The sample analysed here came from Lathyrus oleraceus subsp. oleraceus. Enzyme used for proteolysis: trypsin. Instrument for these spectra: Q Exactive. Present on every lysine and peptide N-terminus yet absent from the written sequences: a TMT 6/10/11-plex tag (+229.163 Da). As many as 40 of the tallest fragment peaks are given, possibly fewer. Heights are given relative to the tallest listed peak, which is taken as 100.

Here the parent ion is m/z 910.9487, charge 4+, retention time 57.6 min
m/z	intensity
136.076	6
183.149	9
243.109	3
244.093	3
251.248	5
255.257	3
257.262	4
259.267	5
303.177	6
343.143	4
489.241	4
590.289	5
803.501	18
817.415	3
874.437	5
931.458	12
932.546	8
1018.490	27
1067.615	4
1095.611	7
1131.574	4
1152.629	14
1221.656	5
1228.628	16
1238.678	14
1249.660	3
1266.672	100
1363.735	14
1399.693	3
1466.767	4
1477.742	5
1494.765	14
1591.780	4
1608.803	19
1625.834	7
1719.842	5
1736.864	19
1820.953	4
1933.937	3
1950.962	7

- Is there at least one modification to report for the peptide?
  None.

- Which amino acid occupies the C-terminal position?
  R, arginine.

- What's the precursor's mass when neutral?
  That works out to 3639.766 Da: (m/z − 1.00728) × 4.

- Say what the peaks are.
  303.177	y(3) +AGR
489.241	y(5) +GE
590.289	y(6) +T
817.415	y(9) +GGL
874.437	y(10) +G
931.458	y(11) +G
1018.490	y(12) +S
1131.574	y(13) +I
1228.628	y(14) +P
1399.693	y(16) +GN
803.501	b(3) +KTD
932.546	b(4) +E
1095.611	b(5) +Y
1152.629	b(6) +G
1266.672	b(7) +N
1363.735	b(8) +P
1494.765	b(9) +M
1608.803	b(10) +N
1736.864	b(11) +Q
1950.962	b(13) +VD
1477.742	b(9)-NH3
1591.780	b(10)-NH3
1719.842	b(11)-NH3
1933.937	b(13)-NH3
1067.615	a(5)
1238.678	a(7)
1466.767	a(9)
243.109	internal NQ
244.093	internal DQ
343.143	internal NPM
136.076	immonium Y

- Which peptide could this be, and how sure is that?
  KTDEYGNPMNQVDQYGNPISGGGGLTGEAGR - high, 99%

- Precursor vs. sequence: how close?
  The m/z should be 910.9480 in theory, so the error is +0.8 ppm.

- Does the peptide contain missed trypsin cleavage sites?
  1 left uncut: after K1.

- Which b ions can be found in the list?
  b3, b4, b5, b6, b7, b8, b9, b10, b11 and b13.

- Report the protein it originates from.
  Dehydrin DHN2 (DHN2, P28640, Pisum sativum), residues 14 to 44.